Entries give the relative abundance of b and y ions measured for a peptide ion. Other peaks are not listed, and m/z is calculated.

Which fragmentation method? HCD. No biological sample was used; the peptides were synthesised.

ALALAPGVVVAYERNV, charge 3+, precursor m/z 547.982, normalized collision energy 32
118.086	21	y(1)
185.128	48	b(2)
256.166	30	b(3)
369.250	8	b(4)
388.230	14	y(3)
440.287	17	b(5)
517.273	26	y(4)
537.340	7	b(6)
594.361	13	b(7)
601.830	18	y(11)(2+)
637.349	6	y(12)(2+)
680.336	70	y(5)
693.429	22	b(8)
751.373	100	y(6)
792.498	17	b(9)
850.442	57	y(7)
949.510	23	y(8)
1105.600	8	y(10)
1202.653	7	y(11)

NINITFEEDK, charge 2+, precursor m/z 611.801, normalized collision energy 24
147.113	1	y(1)
228.134	43	b(2)
262.140	3	y(2)
342.177	16	b(3)
391.182	3	y(3)
455.261	7	b(4)
520.225	4	y(4)
554.780	3	y(9)(2+)
556.309	2	b(5)
667.293	10	y(5)
768.341	38	y(6)
881.425	18	y(7)
995.468	100	y(8)

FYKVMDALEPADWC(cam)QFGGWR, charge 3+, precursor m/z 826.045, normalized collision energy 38
175.119	38	y(1)
311.139	4	b(2)
361.198	9	y(2)
418.220	13	y(3)
439.234	10	b(3)
475.241	63	y(4)
538.302	28	b(4)
622.310	57	y(5)
669.343	8	b(5)
690.301	11	y(11)(2+)
750.368	59	y(6)
784.370	13	b(6)
855.407	23	b(7)
910.399	100	y(7)
968.491	11	b(8)
1096.478	70	y(8)
1211.505	41	y(9)
1282.542	28	y(10)
1379.595	43	y(11)

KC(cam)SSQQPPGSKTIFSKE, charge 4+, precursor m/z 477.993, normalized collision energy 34
148.060	34	y(1)
255.632	1	y(4)(2+)
276.155	24	y(2)
289.133	8	b(2)
296.131	23	b(5)(2+)
360.161	7	b(6)(2+)
363.187	18	y(3)
365.201	4	y(10)(3+)
376.165	11	b(3)
397.552	22	y(11)(3+)
426.745	1	y(7)(2+)
463.197	20	b(4)
470.261	2	y(8)(2+)
498.772	14	y(9)(2+)
510.256	20	y(4)
511.935	2	y(14)(3+)
547.298	100	y(10)(2+)
587.970	2	b(16)(3+)
591.255	33	b(5)
595.824	82	y(11)(2+)
623.340	6	y(5)
643.812	5	b(12)(2+)
719.314	15	b(6)
724.388	5	y(6)
817.404	1	b(15)(2+)
852.483	2	y(7)
939.515	3	y(8)
996.536	5	y(9)
1093.589	6	y(10)

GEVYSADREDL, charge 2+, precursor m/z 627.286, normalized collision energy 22
132.102	5	y(1)
187.071	39	b(2)
247.129	8	y(2)
286.140	62	b(3)
376.171	2	y(3)
403.188	1	y(7)(2+)
449.203	13	b(4)
484.720	14	y(8)(2+)
532.273	5	y(4)
534.254	30	y(9)(2+)
536.235	9	b(5)
561.739	13	b(10)(2+)
607.272	5	b(6)
647.299	19	y(5)
718.337	33	y(6)
722.299	2	b(7)
805.369	96	y(7)
878.400	4	b(8)
968.432	100	y(8)
1007.443	9	b(9)
1067.500	18	y(9)
1122.470	8	b(10)

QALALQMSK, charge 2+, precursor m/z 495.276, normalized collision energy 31
147.113	16	y(1)
200.103	19	b(2)
234.145	35	y(2)
313.187	28	b(3)
365.185	44	y(3)
384.224	1	b(4)
395.728	1	y(7)(2+)
493.244	41	y(4)
497.308	1	b(5)
606.328	78	y(5)
677.365	100	y(6)
790.449	64	y(7)
843.439	2	b(8)
861.486	14	y(8)

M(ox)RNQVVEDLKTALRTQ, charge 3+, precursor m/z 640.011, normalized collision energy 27
147.076	8	y(1)
248.124	4	y(2)
273.626	3	b(4)(2+)
304.144	1	b(2)
323.160	11	b(5)(2+)
345.201	2	y(6)(2+)
372.695	7	b(6)(2+)
404.225	7	y(3)
409.248	30	y(7)(2+)
437.216	5	b(7)(2+)
465.790	64	y(8)(2+)
494.729	18	b(8)(2+)
517.309	16	y(4)
523.304	14	y(9)(2+)
546.245	6	b(4)
551.271	3	b(9)(2+)
587.825	6	y(10)(2+)
588.346	33	y(5)
615.319	5	b(10)(2+)
637.359	4	y(11)(2+)
645.314	16	b(5)
665.843	11	b(11)(2+)
686.893	1	y(12)(2+)
689.394	100	y(6)
701.361	3	b(12)(2+)
744.382	10	b(6)
807.944	1	y(14)(2+)
817.489	19	y(7)
835.954	2	b(14)(2+)
873.425	6	b(7)
886.478	1	b(15)(2+)
930.573	3	y(8)
988.452	34	b(8)
1045.600	3	y(9)
1101.536	20	b(9)
1174.643	4	y(10)

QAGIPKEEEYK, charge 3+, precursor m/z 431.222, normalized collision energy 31
147.113	25	y(1)
200.103	3	b(2)
257.124	1	b(3)
310.176	46	y(2)
413.203	8	y(6)(2+)
439.219	7	y(3)
461.729	100	y(7)(2+)
546.782	4	y(9)(2+)
568.261	14	y(4)
573.277	2	b(10)(2+)
582.301	2	y(10)(2+)
697.304	49	y(5)
825.399	30	y(6)
922.452	27	y(7)

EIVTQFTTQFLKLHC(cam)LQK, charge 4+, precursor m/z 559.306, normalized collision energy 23
147.113	1	y(1)
229.120	1	y(5)(3+)
243.134	7	b(2)
472.599	3	y(11)(3+)
506.282	10	y(12)(3+)
520.308	3	y(8)(2+)
548.286	1	y(4)
555.304	52	y(13)(3+)
593.842	7	y(9)(2+)
597.991	25	y(14)(3+)
631.673	100	y(15)(3+)
657.871	7	y(10)(2+)
664.696	49	y(16)(3+)
708.395	14	y(11)(2+)
758.919	12	y(12)(2+)
832.453	27	y(13)(2+)
896.482	5	y(14)(2+)
947.006	1	y(15)(2+)

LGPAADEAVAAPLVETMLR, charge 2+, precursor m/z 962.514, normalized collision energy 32
175.119	7	y(1)
268.166	9	b(3)
339.203	6	b(4)
410.240	11	b(5)
419.243	2	y(3)
520.291	9	y(4)
525.267	6	b(6)
649.334	6	y(5)
654.309	9	b(7)
725.346	14	b(8)
748.402	4	y(6)
824.415	7	b(9)
861.486	2	y(7)
877.461	5	y(17)(2+)
895.452	4	b(10)
958.539	86	y(8)
966.489	3	b(11)
1029.576	54	y(9)
1100.613	100	y(10)
1199.682	46	y(11)
1270.719	40	y(12)
1399.761	23	y(13)
1514.788	34	y(14)
1585.825	20	y(15)
1656.863	3	y(16)

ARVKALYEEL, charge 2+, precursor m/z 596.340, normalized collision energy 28
132.102	20	y(1)
228.146	5	b(2)
261.145	14	y(2)
320.219	2	b(6)(2+)
327.214	3	b(3)
390.187	6	y(3)
401.750	10	b(7)(2+)
455.309	14	b(4)
466.272	42	b(8)(2+)
526.346	14	b(5)
530.793	100	b(9)(2+)
553.250	6	y(4)
639.430	45	b(6)
737.372	2	y(6)
802.493	53	b(7)
931.536	62	b(8)
964.535	2	y(8)
1060.579	13	b(9)